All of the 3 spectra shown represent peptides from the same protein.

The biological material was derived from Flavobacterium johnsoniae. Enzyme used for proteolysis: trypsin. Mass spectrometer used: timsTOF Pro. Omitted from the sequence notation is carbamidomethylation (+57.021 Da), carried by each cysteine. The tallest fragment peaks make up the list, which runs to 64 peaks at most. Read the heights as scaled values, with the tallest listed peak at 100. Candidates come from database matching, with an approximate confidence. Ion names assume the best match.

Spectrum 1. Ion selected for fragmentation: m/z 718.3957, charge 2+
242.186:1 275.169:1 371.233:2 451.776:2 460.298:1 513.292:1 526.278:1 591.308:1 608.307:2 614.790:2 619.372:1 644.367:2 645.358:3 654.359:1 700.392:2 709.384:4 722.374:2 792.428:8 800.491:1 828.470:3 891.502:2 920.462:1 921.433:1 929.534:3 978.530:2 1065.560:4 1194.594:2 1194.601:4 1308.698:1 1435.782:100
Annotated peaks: 242.186 b2, 275.169 y3, 371.233 b3, 608.307 y6, 644.367 b6, 654.359 y13^2, 709.384 precursor-H2O^2, 792.428 y8, 800.491 a8, 828.470 b8, 891.502 y9, 929.534 b9, 978.530 y10, 1065.560 y11, 1194.601 y12, 1435.782 precursor
Call: KLESSVAITTMGAK 0.99

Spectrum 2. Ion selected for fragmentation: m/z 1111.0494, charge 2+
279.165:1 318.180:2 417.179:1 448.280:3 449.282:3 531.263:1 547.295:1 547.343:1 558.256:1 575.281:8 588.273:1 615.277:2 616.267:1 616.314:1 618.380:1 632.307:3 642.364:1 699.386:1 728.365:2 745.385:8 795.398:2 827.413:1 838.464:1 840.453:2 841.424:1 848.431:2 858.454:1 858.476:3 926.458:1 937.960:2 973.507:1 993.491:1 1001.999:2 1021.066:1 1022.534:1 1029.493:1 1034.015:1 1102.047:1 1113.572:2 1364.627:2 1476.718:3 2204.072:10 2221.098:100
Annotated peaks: 448.280 y4, 547.343 y5, 558.256 b5-NH3, 575.281 b5, 615.277 b6-NH3, 618.380 y6, 632.307 b6, 728.365 b7-NH3, 745.385 b7, 795.398 y15^2, 840.453 b8-H2O, 848.431 y8, 858.476 b8, 973.507 b9, 993.491 y19-NH3^2, 1001.999 y19^2, 1102.047 precursor-H2O^2, 1476.718 y14, 2221.098 precursor
Call: FAENLGILDNNTADDAVTTVK 0.99

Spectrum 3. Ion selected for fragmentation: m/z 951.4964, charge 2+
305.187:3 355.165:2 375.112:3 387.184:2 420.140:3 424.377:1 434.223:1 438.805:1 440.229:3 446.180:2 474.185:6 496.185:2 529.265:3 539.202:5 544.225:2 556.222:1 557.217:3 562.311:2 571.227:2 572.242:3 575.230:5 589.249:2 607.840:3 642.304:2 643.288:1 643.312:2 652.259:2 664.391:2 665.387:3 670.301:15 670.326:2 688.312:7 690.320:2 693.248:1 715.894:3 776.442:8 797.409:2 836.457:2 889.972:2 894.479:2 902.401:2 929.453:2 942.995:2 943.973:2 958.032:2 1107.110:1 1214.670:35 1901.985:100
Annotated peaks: 305.187 y3, 375.112 b4, 434.223 y4, 474.185 b5, 557.217 b6-H2O, 562.311 y5, 575.230 b6, 607.840 y12^2, 664.391 y13^2, 670.301 b7-H2O, 688.312 b7, 776.442 y7, 836.457 y17^2, 942.995 precursor-NH3^2, 1214.670 y12, 1901.985 precursor
Call: DDSGVTIPGANVTLKETGK 0.99

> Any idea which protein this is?
Outer membrane receptor proteins, mostly Fe transport (SAMN05444388_101690, A0A1M5H4G5).

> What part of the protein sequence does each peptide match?
DDSGVTIPGANVTLKETGK (38-56), KLESSVAITTMGAK (127-140), FAENLGILDNNTADDAVTTVK (595-615).

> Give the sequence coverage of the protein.
Of the 879 residues in the protein, the peptides cover 54, or 6%.